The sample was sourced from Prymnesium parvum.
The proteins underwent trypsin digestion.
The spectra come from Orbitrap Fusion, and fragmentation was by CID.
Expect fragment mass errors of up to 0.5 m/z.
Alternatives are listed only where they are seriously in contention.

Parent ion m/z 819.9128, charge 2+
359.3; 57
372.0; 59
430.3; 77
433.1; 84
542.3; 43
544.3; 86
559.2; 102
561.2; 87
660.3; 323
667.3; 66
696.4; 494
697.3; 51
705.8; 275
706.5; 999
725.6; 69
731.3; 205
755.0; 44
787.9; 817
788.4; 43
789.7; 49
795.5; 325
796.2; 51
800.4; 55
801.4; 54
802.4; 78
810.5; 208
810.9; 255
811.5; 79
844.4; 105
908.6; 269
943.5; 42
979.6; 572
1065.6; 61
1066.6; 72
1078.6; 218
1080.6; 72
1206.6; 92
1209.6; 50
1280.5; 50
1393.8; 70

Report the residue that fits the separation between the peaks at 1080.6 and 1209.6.
Gap of 129.0 observed, consistent with residue mass 129.0 for glutamate (E).

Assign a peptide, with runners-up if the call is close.
- [Acetyl]-M[Oxidation]NEQVALVHEALAR [99%]

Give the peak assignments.
359.3 y(3); 430.3 y(4); 559.2 y(5); 696.4 y(6); 795.5 y(7); 908.6 y(8); 979.6 y(9); 1078.6 y(10); 1206.6 y(11); 725.6 y(13)^2; 433.1 b(3); 561.2 b(4); 660.3 b(5); 731.3 b(6); 844.4 b(7); 943.5 b(8); 1080.6 b(9); 1209.6 b(10); 1280.5 b(11); 1393.8 b(12); 542.3 y(5)-NH3; 544.3 b(4)-NH3; 810.9 precursor-H2O^2; 697.3 y(6)+i

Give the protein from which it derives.
inorganic diphosphatase (AB1Y20_020116, A0AB34JWA3), residues 1 to 14.

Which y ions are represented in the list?
y3, y4, y5, y6, y7, y8, y9, y10, y11 and y13.

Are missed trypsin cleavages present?
No missed sites.

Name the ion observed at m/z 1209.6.
Peak at m/z 1209.6, assigned b(10): the first 10 residues (MNEQVALVHE), charge 1+.